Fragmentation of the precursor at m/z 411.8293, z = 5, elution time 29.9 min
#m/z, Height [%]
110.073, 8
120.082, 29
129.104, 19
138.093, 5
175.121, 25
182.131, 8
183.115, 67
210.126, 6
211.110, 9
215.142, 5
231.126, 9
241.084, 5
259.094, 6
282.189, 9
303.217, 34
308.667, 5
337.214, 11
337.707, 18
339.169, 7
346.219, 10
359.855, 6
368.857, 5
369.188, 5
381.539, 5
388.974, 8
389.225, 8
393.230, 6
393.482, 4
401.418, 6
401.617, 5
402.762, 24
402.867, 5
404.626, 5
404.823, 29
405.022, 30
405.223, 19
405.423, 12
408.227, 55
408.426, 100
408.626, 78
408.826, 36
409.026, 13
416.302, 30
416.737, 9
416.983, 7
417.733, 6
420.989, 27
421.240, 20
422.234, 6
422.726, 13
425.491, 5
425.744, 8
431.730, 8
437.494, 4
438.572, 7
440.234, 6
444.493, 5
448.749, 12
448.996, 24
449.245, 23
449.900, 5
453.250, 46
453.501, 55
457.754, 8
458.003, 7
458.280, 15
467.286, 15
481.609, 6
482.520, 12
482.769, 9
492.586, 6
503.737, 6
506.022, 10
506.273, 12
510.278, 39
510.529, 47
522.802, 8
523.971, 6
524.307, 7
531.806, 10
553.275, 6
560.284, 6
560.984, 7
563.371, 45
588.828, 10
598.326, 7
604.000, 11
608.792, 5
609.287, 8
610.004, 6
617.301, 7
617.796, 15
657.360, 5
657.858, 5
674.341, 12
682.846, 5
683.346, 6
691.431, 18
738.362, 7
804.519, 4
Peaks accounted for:
110.073	Imm-H
120.082	Imm-F
175.121	y1
210.126	b2-H2O
211.110	b2-NH3
282.189	y4 2+
303.217	y2
337.707	y5-NH3 2+
339.169	b3-H2O
346.219	y5 2+
389.225	internal IQF
402.762	y6 2+
408.227	parent-H2O 5+
408.426	parent-NH3 5+
408.626	parent-NH3 5+ isotope
408.826	parent-NH3 5+ 2nd isotope
409.026	parent-NH3 5+ 3rd isotope
416.302	y3
431.730	b7-NH3 2+
438.572	y10 3+
458.280	y7-H2O 2+
467.286	y7 2+
522.802	y8-H2O 2+
523.971	y12 3+
524.307	y12 3+ isotope
531.806	y8 2+
553.275	b9-NH3 2+
563.371	y4
588.828	y9 2+
610.004	y14 3+
617.301	b10-H2O 2+
617.796	b10-NH3 2+
657.360	y10 2+
657.858	y10 2+ isotope
674.341	b11-NH3 2+
682.846	b11 2+
683.346	b11 2+ isotope
691.431	y5
738.362	b12-NH3 2+
804.519	y6
Suggested sequence: QVEEKKHNEEIQFLKR 99%
Modified residues: none | Calculated monoisotopic mass: 2054.0909 Da | Error: +9.3 ppm | Bond coverage: 12 of 15 | Organism: Homo sapiens | Observed mass: 2054.110 Da | Order not fixed by the main ion series: Q1-V2

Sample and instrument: Material from Homo sapiens was analysed. The peptides come from proteins digested with trypsin. Fragmentation method: HCD.